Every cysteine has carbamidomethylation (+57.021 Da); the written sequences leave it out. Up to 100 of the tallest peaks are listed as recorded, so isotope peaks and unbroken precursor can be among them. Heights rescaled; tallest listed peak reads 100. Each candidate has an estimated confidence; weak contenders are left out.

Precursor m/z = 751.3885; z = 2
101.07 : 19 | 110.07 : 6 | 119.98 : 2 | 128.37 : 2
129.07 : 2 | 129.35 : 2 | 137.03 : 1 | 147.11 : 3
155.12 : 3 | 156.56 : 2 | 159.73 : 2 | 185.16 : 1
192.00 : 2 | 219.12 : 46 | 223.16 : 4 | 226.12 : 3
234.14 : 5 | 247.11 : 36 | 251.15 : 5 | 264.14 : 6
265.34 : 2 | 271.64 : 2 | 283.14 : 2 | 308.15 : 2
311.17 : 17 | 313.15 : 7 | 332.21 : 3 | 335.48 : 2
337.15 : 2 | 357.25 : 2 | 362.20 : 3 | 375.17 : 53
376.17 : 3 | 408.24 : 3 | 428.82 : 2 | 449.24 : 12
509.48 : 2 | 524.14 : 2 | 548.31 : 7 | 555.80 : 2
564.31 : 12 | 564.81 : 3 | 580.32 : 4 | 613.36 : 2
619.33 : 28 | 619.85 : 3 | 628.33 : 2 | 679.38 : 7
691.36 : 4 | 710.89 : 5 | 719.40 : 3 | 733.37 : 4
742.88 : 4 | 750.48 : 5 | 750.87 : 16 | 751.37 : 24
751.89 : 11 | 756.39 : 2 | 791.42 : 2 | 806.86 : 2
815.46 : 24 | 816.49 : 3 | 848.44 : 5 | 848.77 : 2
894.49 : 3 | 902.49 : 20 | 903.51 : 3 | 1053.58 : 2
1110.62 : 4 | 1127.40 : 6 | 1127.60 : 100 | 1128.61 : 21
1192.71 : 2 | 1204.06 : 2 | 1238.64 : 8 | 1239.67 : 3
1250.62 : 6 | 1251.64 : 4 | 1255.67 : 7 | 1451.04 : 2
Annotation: imm(Q) = 101.07; y1 = 147.11; a2 = 219.12; int. QP = 226.12; y2 = 234.14; b2 = 247.11; b3-CH4SO = 311.17; int. PQS = 313.15; y3 = 362.20; b3 = 375.17; b3 isotope = 376.17; y8^2+ = 408.24; y4 = 449.24; y5 = 548.31; y11^2+ = 564.31; y11^2+ isotope = 564.81; y12^2+ = 628.33; precursor-NH3^2+ = 742.88; y8 = 815.46; y9 = 902.49; y11 = 1127.60; y11 isotope = 1128.61; y12-NH3 = 1238.64; b12-H2O = 1250.62; y12 = 1255.67
Proposed peptide: M[+15.9949]VQPQSPVAVSQSK - 99%
PTMs: oxidation on M1 | Theoretical neutral mass: 1500.7606 Da | Bond coverage: 9 of 13 | From protein: Fibronectin (FN1, P02751) | Protein positions: 36-49 | Species: Homo sapiens

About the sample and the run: Sampled organism(s): Homo sapiens. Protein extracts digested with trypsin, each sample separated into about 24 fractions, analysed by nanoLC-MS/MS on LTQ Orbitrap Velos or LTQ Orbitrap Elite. The fragments were produced by HCD.